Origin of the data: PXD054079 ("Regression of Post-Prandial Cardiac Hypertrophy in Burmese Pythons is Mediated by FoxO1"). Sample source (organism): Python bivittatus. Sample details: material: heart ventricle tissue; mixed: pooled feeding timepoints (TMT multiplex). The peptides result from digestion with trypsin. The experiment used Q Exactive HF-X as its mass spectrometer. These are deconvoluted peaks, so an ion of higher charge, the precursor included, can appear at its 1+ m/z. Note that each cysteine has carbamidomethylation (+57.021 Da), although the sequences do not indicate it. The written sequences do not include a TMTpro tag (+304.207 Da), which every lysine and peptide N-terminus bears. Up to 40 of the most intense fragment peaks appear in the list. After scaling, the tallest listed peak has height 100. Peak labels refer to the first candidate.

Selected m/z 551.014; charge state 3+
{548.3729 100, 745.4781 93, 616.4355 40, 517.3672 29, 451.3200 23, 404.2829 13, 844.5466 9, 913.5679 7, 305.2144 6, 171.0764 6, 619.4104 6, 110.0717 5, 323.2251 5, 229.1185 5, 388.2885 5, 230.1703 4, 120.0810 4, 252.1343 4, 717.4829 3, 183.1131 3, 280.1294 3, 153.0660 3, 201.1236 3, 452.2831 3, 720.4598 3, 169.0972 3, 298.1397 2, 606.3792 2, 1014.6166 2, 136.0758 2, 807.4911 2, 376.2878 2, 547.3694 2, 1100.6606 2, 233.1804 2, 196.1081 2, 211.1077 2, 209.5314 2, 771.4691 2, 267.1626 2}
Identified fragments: y1 at 451.3200, y2 at 548.3729, y3 at 619.4104, y4 at 720.4598, y5 at 807.4911, b1 at 404.2829, b2 at 517.3672, b3 at 616.4355, b4 at 745.4781, b5 at 844.5466, b6-18 at 913.5679, b7-18 at 1014.6166, a1 at 376.2878, a4 at 717.4829, internal AP at 169.0972, internal VE-28 at 201.1236, internal VE-18 at 211.1077, internal VE at 229.1185, intact tag at 305.2144
Proposed peptide: VLVEVSTAPK (near certain)
Mods: only the fixed ones
Chemical formula: C63[13C]14H133N13[15N]4O21
Monoisotopic mass: 1650.0213 Da
Explained intensity: 85%
Protein match: Optic atrophy 3 protein (OPA3, A0A9F2WAV9)
Precursor neutral mass: 1650.020 Da
Order taken from the database: none